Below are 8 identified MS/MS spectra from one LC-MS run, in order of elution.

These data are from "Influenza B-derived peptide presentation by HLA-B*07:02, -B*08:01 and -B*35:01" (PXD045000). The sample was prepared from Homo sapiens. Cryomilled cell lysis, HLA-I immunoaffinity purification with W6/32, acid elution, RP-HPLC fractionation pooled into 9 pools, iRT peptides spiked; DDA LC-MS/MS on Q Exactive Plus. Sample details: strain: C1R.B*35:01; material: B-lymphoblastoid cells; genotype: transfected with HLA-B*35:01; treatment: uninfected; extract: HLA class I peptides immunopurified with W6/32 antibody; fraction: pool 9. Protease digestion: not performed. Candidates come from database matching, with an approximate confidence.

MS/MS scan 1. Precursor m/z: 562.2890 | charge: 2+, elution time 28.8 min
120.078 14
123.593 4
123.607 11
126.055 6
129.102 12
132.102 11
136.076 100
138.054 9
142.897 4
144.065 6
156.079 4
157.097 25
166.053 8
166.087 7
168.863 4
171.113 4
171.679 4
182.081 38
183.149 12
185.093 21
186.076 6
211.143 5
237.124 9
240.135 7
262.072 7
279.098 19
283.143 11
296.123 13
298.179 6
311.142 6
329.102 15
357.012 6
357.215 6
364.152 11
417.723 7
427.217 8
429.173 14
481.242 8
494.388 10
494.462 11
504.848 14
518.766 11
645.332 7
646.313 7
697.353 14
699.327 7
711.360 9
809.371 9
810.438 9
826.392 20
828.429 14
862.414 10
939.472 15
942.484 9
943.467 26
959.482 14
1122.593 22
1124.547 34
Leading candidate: SPIEKSSVNY
Certainty: 99%
Peak assignments: 182.081 -> y1, 296.123 -> y2, 697.353 -> y6, 826.392 -> y7, 939.472 -> y8, 518.766 -> y9^2, 185.093 -> b2, 298.179 -> b3, 427.217 -> b4, 942.484 -> b9, 279.098 -> y2-NH3, 809.371 -> y7-NH3, 711.360 -> b7-H2O, 810.438 -> b8-H2O, 157.097 -> a2, 183.149 -> internal-PI-CO, 211.143 -> internal-PI, 136.076 -> imm(Y)

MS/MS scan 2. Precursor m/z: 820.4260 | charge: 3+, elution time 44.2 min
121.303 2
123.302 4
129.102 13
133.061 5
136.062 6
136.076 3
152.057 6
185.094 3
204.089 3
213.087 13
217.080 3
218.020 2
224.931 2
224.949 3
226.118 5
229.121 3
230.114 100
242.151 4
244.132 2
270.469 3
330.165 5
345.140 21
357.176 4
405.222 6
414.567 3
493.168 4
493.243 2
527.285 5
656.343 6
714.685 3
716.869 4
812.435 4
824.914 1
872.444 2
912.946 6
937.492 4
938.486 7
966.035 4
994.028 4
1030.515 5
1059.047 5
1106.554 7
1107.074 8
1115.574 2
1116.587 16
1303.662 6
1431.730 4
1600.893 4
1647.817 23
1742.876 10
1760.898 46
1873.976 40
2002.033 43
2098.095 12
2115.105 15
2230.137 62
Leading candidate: GPIHKNQKDDVAQTDLLQIDPN
Certainty: 90%
Peak assignments: 133.061 -> y1, 230.114 -> y2, 345.140 -> y3, 405.222 -> b4, 1303.662 -> b12, 1431.730 -> b13, 1647.817 -> b15, 1760.898 -> b16, 1873.976 -> b17, 937.492 -> b17^2, 2002.033 -> b18, 2115.105 -> b19, 2230.137 -> b20, 1115.574 -> b20^2, 213.087 -> y2-NH3, 1742.876 -> b16-H2O, 872.444 -> b16-NH3^2, 2098.095 -> b19-NH3, 1107.074 -> b20-NH3^2, 217.080 -> internal-TD, 242.151 -> internal-LQ, 330.165 -> internal-TDL, 357.176 -> internal-QID

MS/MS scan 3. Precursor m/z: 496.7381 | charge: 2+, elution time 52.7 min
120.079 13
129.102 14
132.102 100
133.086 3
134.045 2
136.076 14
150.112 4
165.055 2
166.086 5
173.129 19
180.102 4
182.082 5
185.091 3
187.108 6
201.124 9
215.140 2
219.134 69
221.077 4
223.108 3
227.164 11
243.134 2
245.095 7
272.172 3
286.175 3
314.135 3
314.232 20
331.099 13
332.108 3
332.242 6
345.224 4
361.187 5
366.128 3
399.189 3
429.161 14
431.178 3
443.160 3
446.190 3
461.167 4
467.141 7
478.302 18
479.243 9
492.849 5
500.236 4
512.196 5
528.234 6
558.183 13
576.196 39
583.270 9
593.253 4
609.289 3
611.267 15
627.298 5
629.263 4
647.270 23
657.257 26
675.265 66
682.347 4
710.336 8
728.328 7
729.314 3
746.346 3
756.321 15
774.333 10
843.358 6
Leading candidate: M(+15.99)PSEDVVSL
Certainty: 99%
Peak assignments: 132.102 -> y1, 219.134 -> y2, 245.095 -> b2, 461.167 -> b4, 576.196 -> b5, 675.265 -> b6, 774.333 -> b7, 201.124 -> y2-H2O, 443.160 -> b4-H2O, 512.196 -> b5-CH4SO, 558.183 -> b5-H2O, 611.267 -> b6-CH4SO, 657.257 -> b6-H2O, 710.336 -> b7-CH4SO, 756.321 -> b7-H2O, 843.358 -> b8-H2O, 647.270 -> a6, 185.091 -> internal-PS, 187.108 -> internal-VS, 286.175 -> internal-VVS, 314.135 -> internal-PSE, 332.108 -> internal-SED, 429.161 -> internal-PSED, 431.178 -> internal-SEDV, 528.234 -> internal-PSEDV, 627.298 -> internal-PSEDVV

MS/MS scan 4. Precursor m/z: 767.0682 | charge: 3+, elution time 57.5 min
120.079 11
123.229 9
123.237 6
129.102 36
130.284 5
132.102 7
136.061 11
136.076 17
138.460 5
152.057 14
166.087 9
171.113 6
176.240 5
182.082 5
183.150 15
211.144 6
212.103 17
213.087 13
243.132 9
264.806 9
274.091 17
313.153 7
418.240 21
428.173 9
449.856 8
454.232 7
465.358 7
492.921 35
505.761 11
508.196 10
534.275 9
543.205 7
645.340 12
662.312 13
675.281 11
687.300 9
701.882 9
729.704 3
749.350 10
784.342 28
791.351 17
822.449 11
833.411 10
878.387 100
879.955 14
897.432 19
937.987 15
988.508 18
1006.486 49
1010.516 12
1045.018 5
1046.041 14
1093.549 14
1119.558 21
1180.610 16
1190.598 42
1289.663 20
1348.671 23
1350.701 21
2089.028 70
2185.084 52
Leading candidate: IPNTDDQIIVALKSEEDSGRV
Certainty: 99%
Peak assignments: 418.240 -> y4, 662.312 -> y6, 791.351 -> y7, 878.387 -> y8, 1006.486 -> y9, 1119.558 -> y10, 1190.598 -> y11, 1289.663 -> y12, 645.340 -> y12^2, 701.882 -> y13^2, 822.449 -> y15^2, 879.955 -> y16^2, 2089.028 -> y19, 1045.018 -> y19^2, 1093.549 -> y20^2, 211.144 -> b2, 784.342 -> b7, 897.432 -> b8, 1010.516 -> b9, 1180.610 -> b11, 183.150 -> a2, 171.113 -> internal-VA, 212.103 -> internal-PN, 313.153 -> internal-PNT, 428.173 -> internal-PNTD, 543.205 -> internal-PNTDD

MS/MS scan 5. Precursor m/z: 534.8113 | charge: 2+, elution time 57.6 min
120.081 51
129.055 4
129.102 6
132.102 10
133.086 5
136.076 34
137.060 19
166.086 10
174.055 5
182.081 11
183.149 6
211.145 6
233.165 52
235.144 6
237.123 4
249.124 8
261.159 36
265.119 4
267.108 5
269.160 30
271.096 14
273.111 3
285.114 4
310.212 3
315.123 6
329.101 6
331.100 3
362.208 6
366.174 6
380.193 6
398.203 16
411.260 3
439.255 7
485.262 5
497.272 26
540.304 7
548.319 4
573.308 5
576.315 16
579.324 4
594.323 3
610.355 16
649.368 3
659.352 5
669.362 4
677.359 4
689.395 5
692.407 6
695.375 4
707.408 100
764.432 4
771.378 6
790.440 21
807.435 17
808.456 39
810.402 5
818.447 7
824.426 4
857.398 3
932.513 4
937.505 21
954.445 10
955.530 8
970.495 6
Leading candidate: IFTPIVEHL
Certainty: 99%
Peak assignments: 132.102 -> y1, 269.160 -> y2, 398.203 -> y3, 497.272 -> y4, 610.355 -> y5, 707.408 -> y6, 808.456 -> y7, 955.530 -> y8, 261.159 -> b2, 362.208 -> b3, 937.505 -> b8, 380.193 -> y3-H2O, 689.395 -> y6-H2O, 790.440 -> y7-H2O, 233.165 -> a2, 183.149 -> internal-PI-CO, 211.145 -> internal-PI, 249.124 -> internal-FT, 267.108 -> internal-EH, 310.212 -> internal-PIV, 366.174 -> internal-VEH, 411.260 -> internal-TPIV, 439.255 -> internal-PIVE, 576.315 -> internal-PIVEH, 120.081 -> imm(F)

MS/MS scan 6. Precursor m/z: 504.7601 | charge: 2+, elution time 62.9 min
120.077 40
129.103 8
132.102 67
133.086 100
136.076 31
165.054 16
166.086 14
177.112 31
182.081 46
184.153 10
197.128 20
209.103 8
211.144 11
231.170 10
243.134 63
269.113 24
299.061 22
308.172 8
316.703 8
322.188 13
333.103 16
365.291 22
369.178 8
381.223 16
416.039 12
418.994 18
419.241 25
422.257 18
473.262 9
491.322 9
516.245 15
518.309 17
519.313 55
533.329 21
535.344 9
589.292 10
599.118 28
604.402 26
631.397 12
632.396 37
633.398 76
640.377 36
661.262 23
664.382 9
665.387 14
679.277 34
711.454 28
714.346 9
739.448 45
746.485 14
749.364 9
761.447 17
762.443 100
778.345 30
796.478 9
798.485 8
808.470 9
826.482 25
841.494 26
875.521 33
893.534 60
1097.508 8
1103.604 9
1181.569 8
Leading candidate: M(+15.99)PFESAVVI
Certainty: 90%
Peak assignments: 132.102 -> y1, 231.170 -> y2, 679.277 -> b6, 778.345 -> b7, 661.262 -> b6-H2O, 714.346 -> b7-CH4SO

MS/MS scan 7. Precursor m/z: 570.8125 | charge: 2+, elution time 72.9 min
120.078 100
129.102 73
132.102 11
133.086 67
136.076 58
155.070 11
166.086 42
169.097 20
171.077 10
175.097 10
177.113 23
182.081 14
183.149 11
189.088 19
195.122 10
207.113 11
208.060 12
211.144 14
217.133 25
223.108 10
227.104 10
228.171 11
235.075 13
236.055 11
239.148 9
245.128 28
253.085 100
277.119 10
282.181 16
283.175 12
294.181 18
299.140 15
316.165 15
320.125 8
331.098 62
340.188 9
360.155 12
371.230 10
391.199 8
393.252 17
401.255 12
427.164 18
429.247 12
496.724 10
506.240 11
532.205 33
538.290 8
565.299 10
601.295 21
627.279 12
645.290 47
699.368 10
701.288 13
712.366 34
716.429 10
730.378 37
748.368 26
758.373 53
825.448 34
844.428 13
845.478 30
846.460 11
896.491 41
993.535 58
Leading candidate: FPALFGDVKF
Certainty: 99%
Peak assignments: 166.086 -> y1, 294.181 -> y2, 393.252 -> y3, 565.299 -> y5, 712.366 -> y6, 825.448 -> y7, 896.491 -> y8, 993.535 -> y9, 245.128 -> b2, 316.165 -> b3, 429.247 -> b4, 748.368 -> b7, 217.133 -> a2, 401.255 -> a4, 282.181 -> internal-PAL, 320.125 -> internal-FGD, 601.295 -> internal-PALFGD

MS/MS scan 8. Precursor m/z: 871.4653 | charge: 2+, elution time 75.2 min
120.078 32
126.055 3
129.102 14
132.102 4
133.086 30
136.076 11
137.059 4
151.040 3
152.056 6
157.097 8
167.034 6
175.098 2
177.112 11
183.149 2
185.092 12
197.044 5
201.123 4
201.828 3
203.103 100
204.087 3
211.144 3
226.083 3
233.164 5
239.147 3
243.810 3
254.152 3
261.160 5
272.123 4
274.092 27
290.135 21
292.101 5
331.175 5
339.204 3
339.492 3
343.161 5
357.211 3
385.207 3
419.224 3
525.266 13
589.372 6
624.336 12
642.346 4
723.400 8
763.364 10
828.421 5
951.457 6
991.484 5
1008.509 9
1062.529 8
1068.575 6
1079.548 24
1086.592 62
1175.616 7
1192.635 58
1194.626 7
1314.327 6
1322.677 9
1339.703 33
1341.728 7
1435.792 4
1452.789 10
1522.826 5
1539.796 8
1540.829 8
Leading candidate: KIDFLNNYALFLSPS
Certainty: 99%
Peak assignments: 203.103 -> y2, 290.135 -> y3, 357.211 -> b3, 1008.509 -> b8, 1079.548 -> b9, 1192.635 -> b10, 1339.703 -> b11, 1452.789 -> b12, 185.092 -> y2-H2O, 272.123 -> y3-H2O, 385.207 -> y4-H2O, 339.204 -> b3-H2O, 828.421 -> b7-NH3, 991.484 -> b8-NH3, 1062.529 -> b9-NH3, 1175.616 -> b10-NH3, 1322.677 -> b11-NH3, 201.123 -> internal-LS, 233.164 -> internal-FL-CO, 261.160 -> internal-FL, 136.076 -> imm(Y)